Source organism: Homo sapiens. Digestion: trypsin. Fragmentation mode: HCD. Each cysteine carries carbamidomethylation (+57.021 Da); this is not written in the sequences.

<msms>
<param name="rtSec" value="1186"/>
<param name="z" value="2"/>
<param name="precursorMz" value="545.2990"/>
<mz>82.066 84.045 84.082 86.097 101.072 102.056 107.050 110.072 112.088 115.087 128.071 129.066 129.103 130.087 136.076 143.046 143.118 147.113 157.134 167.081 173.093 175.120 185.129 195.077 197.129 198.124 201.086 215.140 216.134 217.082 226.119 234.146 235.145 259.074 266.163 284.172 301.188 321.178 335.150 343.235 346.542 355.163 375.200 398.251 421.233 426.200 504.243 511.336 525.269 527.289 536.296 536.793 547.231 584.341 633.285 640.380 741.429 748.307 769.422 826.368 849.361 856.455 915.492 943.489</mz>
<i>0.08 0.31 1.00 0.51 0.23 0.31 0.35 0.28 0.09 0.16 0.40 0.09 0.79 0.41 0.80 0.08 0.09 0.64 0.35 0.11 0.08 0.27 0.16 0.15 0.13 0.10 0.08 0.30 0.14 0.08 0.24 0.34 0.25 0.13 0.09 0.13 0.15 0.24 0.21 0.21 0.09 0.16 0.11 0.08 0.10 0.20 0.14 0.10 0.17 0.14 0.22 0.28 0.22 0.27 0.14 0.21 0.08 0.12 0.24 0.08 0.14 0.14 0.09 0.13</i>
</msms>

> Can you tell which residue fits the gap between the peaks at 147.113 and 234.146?
The gap equals 87.033 and corresponds to serine (S), which has a residue mass of 87.032.

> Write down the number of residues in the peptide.
Residues: 9.

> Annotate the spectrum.
  147.113 y1 +K
  234.146 y2 +S
  321.178 y3 +S
  398.251 b3 +RLQ
  511.336 b4 +I
  640.380 b5 +E
  769.422 b6 +E
  856.455 b7 +S
  943.489 b8 +S
  129.103 y1-H2O
  130.087 y1-NH3
  216.134 y2-H2O
  741.429 a6
  915.492 a8
  536.296 parent-H2O^2
  536.793 parent-NH3^2
  84.045 Imm-E-H2O
  84.082 Imm-K-NH3
  86.097 Imm-L/I
  101.072 Imm-Q
  102.056 Imm-E
  112.088 Imm-R-NH3

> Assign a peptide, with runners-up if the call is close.
* RLQIEESSK [99%]

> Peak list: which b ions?
b3, b4, b5, b6, b7 and b8.

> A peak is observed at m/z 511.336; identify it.
The ion b4 accounts for m/z 511.336: the first 4 residues (RLQI), charge 1+.

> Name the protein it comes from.
General transcription factor IIF subunit 2 (GTF2F2, P13984), residues 129 to 137.

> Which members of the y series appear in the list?
y1, y2 and y3.